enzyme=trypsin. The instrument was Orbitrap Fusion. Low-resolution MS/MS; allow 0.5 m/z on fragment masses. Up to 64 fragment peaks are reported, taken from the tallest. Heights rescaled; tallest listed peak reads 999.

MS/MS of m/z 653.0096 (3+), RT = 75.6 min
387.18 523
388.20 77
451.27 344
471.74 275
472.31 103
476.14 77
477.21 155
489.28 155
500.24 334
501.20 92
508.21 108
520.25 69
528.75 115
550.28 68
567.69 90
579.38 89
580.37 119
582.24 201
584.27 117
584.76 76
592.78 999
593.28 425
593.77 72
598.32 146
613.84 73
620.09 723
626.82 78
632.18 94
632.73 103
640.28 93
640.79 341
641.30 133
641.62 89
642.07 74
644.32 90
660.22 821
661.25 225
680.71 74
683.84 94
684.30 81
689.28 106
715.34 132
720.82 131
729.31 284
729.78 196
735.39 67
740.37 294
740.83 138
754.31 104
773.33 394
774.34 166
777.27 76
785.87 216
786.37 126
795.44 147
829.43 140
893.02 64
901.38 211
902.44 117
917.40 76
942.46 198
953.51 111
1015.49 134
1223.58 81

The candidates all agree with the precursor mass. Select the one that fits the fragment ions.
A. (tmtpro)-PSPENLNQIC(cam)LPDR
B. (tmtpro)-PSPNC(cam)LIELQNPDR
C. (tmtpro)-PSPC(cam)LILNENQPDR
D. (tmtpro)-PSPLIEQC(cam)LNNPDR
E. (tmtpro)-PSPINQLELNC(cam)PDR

Candidate A, (tmtpro)-PSPENLNQIC(cam)LPDR. Matched b and y ions by option: 12 for A, 3 for B, 2 for C, 3 for D and 4 for E.

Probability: 0.99
Assigned peaks:
ion	m/z
y3	387.18
y4	500.24
y5	660.22
y6	773.33
y7	901.38
y7^2	451.27
y8	1015.49
y8^2	508.21
b2	489.28
b4	715.34
b5	829.43
b6	942.46
b7^2	528.75
b8^2	592.78
b10^2	729.31
b11^2	785.87
b9-H2O^2	640.28
y3+i	388.20
y4+i	501.20
y5+i	661.25
y6+i	774.34
y7+i	902.44